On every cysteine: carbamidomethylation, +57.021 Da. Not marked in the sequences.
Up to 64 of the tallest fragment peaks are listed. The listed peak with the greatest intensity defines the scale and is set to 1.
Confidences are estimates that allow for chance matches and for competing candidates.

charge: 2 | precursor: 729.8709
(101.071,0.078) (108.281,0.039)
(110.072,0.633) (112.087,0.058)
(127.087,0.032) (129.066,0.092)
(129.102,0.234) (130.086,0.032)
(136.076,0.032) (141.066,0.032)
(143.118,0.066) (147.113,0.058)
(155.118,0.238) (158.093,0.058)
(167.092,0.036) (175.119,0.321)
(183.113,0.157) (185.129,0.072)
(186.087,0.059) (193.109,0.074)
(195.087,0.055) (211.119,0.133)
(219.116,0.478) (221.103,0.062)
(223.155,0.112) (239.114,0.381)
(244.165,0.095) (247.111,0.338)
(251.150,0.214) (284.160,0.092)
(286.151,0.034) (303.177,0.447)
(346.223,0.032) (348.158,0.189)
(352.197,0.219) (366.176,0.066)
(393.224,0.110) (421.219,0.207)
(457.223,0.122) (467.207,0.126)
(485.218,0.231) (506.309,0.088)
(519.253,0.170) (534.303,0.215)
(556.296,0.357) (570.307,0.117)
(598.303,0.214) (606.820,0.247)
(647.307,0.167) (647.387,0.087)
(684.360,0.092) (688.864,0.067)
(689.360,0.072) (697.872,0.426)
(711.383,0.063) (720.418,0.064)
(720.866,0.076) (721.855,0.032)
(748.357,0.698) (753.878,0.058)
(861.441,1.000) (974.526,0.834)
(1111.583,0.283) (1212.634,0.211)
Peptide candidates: {"M[Oxidation]VTHLLTQSEQR": "99%"}
Formula: C60H103N19O21S
Precursor error: -1.7 ppm
Intensity explained: 84%
Species: Aliivibrio salmonicida
Order not fixed by the main ion series: M1-V2, S9-E10
Peak identities: imm. Q 101.071, imm. H 110.072, imm. R-NH3 112.087, y1-NH3 158.093, y1 175.119, b2-CH4SO 183.113, int. TH-CO 211.119, a2 219.116, int. TH-H2O 221.103, int. HL-CO 223.155, int. TH 239.114, b2 247.111, int. HL 251.150, b3-CH4SO 284.160, y2-NH3 286.151, y2 303.177, b3 348.158, int. THL 352.197, b4-CH4SO 421.219, a4 457.223, b4-H2O 467.207, b4 485.218, y4 519.253, b5-CH4SO 534.303, y9++ 556.296, a5 570.307, b5 598.303, y10++ 606.820, y5 647.307, b6-CH4SO 647.387, precursor-CH4SO++ 697.872, b6 711.383, precursor-H2O++ 720.866, y6 748.357, y7 861.441, y8 974.526, y9 1111.583, y10 1212.634

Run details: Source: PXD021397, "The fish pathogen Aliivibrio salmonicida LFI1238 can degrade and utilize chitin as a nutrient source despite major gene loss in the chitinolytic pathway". Organism(s): Aliivibrio salmonicida LFI1238. Sample details: strain: LFI1238; medium: minimal medium with 1% beta-chitin as sole carbon source; time: mid-exponential phase. The peptides come from proteins digested with trypsin. Measured on Q Exactive (HCD).